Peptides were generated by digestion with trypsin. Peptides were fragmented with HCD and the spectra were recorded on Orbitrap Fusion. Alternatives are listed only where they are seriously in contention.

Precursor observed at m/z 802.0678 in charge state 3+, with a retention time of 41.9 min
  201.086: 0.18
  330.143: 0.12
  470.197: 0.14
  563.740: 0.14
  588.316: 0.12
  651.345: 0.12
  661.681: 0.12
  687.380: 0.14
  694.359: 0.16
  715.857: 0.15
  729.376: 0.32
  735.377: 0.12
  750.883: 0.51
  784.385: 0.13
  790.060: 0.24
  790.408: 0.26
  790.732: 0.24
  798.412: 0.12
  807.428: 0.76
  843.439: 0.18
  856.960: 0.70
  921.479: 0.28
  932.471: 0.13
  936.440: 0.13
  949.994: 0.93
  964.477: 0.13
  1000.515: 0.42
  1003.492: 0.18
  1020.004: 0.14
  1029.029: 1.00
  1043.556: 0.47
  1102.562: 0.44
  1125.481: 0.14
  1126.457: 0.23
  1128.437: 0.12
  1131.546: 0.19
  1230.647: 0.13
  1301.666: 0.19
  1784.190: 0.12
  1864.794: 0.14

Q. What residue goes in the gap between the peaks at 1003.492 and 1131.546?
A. The two peaks differ by 128.054; this matches glutamine (Q), residue mass 128.059.

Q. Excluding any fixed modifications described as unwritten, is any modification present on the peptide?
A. No reportable modification.

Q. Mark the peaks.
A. 694.359 y6 | 932.471 y8 +TH | 1003.492 y9 +A | 1131.546 y10 +Q | 1230.647 y11 +V | 1301.666 y12 +A | 651.345 y12++ | 750.883 y14++ +AQ | 807.428 y15++ +L | 856.960 y16++ +V | 921.479 y17++ +E | 949.994 y18++ +G | 1000.515 y19++ +T | 1029.029 y20++ +G | 1102.562 y21++ +F | 735.377 y21+++ | 201.086 b2 +EA | 798.412 y15-H2O++ | 1020.004 y20-H2O++ | 330.143 b3-H2O | 964.477 b19-NH3++

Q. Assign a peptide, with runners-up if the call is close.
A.
#1 EAFGTGEVLAQAVQATHSFNQAK - 99%